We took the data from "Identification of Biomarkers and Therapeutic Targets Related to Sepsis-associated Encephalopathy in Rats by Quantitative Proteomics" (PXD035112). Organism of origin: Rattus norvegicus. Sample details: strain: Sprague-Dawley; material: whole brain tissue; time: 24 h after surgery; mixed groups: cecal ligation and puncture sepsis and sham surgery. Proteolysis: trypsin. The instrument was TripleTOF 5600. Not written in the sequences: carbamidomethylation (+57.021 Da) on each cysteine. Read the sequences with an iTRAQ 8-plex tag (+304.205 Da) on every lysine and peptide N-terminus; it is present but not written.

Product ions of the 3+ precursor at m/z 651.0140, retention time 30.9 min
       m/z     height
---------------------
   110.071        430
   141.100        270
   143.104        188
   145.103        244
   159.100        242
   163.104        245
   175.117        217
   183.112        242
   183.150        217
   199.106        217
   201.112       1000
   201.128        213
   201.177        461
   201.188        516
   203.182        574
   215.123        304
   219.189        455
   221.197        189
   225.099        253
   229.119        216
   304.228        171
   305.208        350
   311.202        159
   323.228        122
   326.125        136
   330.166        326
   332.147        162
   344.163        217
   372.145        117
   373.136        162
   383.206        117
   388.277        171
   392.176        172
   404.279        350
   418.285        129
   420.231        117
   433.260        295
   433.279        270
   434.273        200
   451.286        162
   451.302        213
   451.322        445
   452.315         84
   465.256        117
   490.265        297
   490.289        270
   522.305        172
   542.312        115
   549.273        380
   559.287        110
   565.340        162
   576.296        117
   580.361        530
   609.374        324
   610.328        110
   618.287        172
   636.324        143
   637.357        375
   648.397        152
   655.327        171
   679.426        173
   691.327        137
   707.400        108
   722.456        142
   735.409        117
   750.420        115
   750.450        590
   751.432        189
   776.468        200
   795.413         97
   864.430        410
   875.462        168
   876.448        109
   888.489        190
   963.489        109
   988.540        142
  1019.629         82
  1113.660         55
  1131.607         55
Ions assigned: 175.117 = y1 | 549.273 = b2 | 559.287 = y5-NH3 | 636.324 = b3 | 691.327 = y6 | 864.430 = b5 | 875.462 = y8 | 963.489 = b6 | 988.540 = y9
Match: EDSVEVLAIDNTSVR, 0.90
Modifications: only the fixed ones; Elemental formula: C75[13C]7H139N22[15N]O31; Error: -0.6 ppm; Intensity explained: 10%; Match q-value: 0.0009; Protein match: Methylmalonyl-CoA mutase, mitochondrial (Mmut, D3ZKG1); Position in protein: 580-594; Order not fixed by the main ion series: E1-D2, V4-E5, A8-I9, D10-V14